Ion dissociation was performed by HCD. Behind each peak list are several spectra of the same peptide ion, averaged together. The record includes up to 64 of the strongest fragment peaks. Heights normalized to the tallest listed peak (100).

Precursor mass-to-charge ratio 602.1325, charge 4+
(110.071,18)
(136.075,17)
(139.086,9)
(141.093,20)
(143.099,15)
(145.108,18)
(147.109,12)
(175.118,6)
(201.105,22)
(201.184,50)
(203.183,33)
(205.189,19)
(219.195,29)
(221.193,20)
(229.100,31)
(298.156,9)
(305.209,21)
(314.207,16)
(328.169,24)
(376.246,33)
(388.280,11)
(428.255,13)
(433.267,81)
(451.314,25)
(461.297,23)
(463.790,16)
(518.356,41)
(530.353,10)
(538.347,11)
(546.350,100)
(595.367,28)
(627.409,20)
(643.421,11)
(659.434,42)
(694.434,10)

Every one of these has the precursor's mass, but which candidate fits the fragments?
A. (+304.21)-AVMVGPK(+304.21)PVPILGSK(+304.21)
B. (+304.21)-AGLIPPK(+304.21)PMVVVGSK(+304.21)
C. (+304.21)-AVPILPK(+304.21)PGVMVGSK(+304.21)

B fits best. Matched b and y ions stand at 4 for A, 9 for B and 5 for C.

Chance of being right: 0.99
Fragment matches:
- internal-PM-CO, 201.105
- internal-PM, 229.100
- cleaved tag, 305.209
- internal-PMV, 328.169
- b1, 376.246
- b2, 433.267
- y1, 451.314
- a3, 518.356
- internal-PK(+304.21), 530.353
- y2, 538.347
- b3, 546.350
- y3, 595.367
- internal-PPK(+304.21), 627.409
- b7(2+), 643.421
- b4, 659.434
- y4, 694.434